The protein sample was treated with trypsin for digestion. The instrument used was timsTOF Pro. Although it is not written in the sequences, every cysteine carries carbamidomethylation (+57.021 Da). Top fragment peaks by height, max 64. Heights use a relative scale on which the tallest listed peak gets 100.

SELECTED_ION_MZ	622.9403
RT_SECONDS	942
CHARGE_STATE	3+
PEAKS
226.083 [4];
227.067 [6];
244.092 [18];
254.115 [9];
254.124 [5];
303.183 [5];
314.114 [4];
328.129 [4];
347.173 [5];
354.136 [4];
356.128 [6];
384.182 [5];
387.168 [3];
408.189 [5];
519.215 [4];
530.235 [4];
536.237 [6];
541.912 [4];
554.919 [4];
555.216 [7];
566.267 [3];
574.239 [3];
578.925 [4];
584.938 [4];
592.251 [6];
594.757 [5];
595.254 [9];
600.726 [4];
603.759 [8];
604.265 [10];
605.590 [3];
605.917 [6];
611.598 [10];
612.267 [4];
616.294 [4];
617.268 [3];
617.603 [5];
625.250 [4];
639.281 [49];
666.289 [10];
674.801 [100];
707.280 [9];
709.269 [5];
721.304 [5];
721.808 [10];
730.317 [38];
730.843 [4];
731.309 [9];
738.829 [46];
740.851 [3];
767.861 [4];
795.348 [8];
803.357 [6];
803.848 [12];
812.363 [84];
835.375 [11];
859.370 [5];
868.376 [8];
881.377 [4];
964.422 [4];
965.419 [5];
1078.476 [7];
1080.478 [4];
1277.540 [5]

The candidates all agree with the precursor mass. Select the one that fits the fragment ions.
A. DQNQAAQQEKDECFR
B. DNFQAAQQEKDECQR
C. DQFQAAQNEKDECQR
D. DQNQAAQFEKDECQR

Answer: C

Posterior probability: 99%
Explained peaks:
303.183 → y2
592.251 → y4
707.280 → y5
354.136 → y5(2+)
835.375 → y6
964.422 → y7
1078.476 → y8
603.759 → y9(2+)
1277.540 → y10
639.281 → y10(2+)
674.801 → y11(2+)
738.829 → y12(2+)
812.363 → y13(2+)
541.912 → y13(3+)
244.092 → b2
519.215 → b4
574.239 → y4-H2O
594.757 → y9-H2O(2+)
595.254 → y9-NH3(2+)
666.289 → y11-NH3(2+)
730.317 → y12-NH3(2+)
803.357 → y13-H2O(2+)
803.848 → y13-NH3(2+)
226.083 → b2-H2O
227.067 → b2-NH3
617.268 → prec-NH3(3+)
347.173 → FQA internal
604.265 → y9(2+) iso1
617.603 → prec-NH3(3+) iso1